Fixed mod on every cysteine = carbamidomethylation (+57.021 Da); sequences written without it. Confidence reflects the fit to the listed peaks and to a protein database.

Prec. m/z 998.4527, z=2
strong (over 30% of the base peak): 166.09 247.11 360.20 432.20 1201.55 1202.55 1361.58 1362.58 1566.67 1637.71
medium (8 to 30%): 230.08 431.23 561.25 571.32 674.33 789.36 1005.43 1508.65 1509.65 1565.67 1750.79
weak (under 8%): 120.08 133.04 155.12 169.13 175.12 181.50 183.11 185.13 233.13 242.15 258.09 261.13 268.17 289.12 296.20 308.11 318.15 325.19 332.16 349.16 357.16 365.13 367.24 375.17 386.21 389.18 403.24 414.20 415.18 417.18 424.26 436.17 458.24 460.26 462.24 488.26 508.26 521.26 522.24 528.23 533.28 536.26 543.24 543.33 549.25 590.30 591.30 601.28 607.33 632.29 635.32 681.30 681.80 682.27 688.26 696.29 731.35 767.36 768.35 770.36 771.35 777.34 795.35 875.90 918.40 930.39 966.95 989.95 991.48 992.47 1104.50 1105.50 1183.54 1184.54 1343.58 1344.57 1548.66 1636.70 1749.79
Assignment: VM[Oxidation]LAGFCPVSEDLEPCR
Match confidence: almost certain, 99%
Lower-ranked matches: none close
Mods: oxidation on M2
Explained intensity: 64%
Bond coverage: 14 of 16
From protein: Allyl alcohol dehydrogenase-like protein (KIW84_025105, A0A9D4YIK9)
Residues the ladder does not order: V1-M2, P15-C16
Assigned peaks:
  120.08 F immonium
  133.04 C(cam) immonium
  175.12 y1
  183.11 b2-64
  185.13 int. LA
  233.13 int. M[Oxidation]L-28
  242.15 int. LAG
  247.11 b2
  258.09 int. CP
  261.13 int. M[Oxidation]L
  296.20 b3-64
  308.11 int. FC
  332.16 int. M[Oxidation]LA
  357.16 int. CPV
  360.20 b3
  365.13 int. GFC
  367.24 b4-64
  403.24 a4
  415.18 y3-17
  424.26 b5-64
  431.23 b4
  432.20 y3
  436.17 int. AGFC
  460.26 a5
  488.26 b5
  528.23 int. PVSED
  543.24 y4-18
  561.25 y4
  571.32 b6-64
  601.28 y10^2
  607.33 a6
  635.32 b6
  674.33 y5
  681.30 y11^2
  681.80 y11^2 M+1
  731.35 b7-64
  767.36 a7
  771.35 y6-18
  777.34 b7-18
  789.36 y6
  795.35 b7
  918.40 y7
  989.95 p-17^2
  991.48 b9
  1005.43 y8
  1104.50 y9
  1183.54 y10-18
  1184.54 y10-17
  1201.55 y10
  1202.55 y10 M+1
  1343.58 y11-18
  1344.57 y11-17
  1361.58 y11
  1508.65 y12
  1548.66 y13-17
  1565.67 y13
  1636.70 y14
  1749.79 y15

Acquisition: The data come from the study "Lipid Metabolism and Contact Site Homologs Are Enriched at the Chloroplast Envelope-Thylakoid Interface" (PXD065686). Sample: Lathyrus oleraceus. The sample: material: chloroplast membrane fraction; extract: sucrose gradient membrane fraction, in-gel tryptic digest. Digested with trypsin. Which instrument? Orbitrap Eclipse.